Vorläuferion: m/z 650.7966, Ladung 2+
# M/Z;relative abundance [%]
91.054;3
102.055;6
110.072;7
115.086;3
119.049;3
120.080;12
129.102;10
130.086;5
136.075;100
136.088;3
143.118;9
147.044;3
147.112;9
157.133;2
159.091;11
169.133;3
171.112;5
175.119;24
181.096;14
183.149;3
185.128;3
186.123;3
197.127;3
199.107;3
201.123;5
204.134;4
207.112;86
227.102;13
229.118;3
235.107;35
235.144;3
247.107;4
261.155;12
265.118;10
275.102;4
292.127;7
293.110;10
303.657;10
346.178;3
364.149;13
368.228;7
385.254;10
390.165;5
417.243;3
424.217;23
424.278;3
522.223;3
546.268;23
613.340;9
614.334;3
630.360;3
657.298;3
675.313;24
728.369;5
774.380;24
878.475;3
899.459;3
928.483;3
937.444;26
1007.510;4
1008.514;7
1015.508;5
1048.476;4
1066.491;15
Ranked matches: unassigned

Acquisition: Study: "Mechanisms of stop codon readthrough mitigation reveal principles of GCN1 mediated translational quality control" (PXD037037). The study covers Caenorhabditis elegans and Homo sapiens. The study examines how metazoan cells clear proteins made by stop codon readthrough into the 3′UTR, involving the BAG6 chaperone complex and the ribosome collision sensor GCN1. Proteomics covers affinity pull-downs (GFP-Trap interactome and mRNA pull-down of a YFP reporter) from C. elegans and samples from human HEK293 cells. Cleavage enzyme: trypsin. Acquisition details: instrument Q Exactive HF, fragmentation HCD.